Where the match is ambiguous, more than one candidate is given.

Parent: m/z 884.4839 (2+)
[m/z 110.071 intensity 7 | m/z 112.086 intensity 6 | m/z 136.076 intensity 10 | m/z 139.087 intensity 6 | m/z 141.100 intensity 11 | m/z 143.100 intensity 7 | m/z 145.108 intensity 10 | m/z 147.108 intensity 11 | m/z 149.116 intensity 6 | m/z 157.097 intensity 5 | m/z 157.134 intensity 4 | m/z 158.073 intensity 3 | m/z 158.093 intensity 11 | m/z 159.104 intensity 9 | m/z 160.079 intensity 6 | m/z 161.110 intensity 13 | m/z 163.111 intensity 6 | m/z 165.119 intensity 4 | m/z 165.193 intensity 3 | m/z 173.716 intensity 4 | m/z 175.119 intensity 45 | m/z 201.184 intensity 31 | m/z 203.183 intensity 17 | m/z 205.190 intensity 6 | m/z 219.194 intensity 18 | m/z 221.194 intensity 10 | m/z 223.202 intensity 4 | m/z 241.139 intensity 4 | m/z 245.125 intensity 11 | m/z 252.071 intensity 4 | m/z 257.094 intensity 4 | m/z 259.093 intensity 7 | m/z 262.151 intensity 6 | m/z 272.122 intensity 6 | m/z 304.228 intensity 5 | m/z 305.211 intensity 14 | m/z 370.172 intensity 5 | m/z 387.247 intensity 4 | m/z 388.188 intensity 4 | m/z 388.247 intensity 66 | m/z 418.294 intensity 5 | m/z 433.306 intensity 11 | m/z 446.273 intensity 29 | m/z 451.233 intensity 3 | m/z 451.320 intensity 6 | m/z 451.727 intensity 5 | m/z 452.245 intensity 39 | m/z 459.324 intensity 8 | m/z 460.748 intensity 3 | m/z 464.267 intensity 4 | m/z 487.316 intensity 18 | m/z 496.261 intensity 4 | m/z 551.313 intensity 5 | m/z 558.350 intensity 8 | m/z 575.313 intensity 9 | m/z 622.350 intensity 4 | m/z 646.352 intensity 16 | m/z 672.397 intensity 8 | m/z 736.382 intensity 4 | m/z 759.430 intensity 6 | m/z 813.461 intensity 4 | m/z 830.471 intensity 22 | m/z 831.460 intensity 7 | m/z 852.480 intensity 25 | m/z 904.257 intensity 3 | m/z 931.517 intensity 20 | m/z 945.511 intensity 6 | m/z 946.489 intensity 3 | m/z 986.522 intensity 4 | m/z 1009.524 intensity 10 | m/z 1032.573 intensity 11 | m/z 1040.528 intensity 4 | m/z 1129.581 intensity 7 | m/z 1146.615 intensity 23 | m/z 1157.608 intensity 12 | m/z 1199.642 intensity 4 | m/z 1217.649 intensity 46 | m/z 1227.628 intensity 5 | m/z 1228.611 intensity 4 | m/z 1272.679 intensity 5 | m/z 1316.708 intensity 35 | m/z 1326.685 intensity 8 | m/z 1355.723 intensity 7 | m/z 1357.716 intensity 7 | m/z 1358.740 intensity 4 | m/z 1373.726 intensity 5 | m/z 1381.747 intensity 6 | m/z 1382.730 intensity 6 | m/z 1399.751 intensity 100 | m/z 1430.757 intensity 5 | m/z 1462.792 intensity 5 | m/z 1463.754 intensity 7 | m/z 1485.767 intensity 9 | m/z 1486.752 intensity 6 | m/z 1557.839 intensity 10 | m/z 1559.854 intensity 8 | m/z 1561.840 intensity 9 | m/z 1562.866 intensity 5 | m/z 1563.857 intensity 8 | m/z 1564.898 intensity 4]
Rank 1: (+304.21)-M(+15.99)VANTTAIAEALSR
Match confidence: confident, 99%
Competing matches: n/a
Molecular formula: C67[13C]7H130N21[15N]O25S; Theoretical neutral mass: 1766.9503 Da; Protein match: Tubulin alpha chain (PHATRDRAFT_54534, B7G0C3); Location: 377-390; Observed mass: 1766.953 Da
Assignments: 1217.65 y12 | 175.12 y1 | 452.25 b1 | 1316.71 y13 | 446.27 y4 | 852.48 parent-CH4SO^2+ | 1146.62 y11 | 830.47 y8 | 931.52 y9 | 487.32 b2-CH4SO | 646.35 y6 | 305.21 intact tag | 1032.57 y10 | 245.13 y2-NH3 | 158.09 y1-NH3 | 1009.52 b7 | 575.31 y5 | 672.40 b4-CH4SO | 558.35 b3-CH4SO | 1129.58 y11-NH3 | 272.12 internal-AEA | 112.09 R-NH3 immonium | 759.43 y7 | 262.15 y2 | 551.31 b2 | 622.35 b3 | 736.38 b4 | 813.46 y8-NH3 | 1199.64 y12-H2O

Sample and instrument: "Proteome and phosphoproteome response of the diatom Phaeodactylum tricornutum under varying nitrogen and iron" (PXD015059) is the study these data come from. The origin of the sample is Phaeodactylum tricornutum. Sample conditions: material: cells. Enzyme: trypsin. Run on LTQ Orbitrap Velos.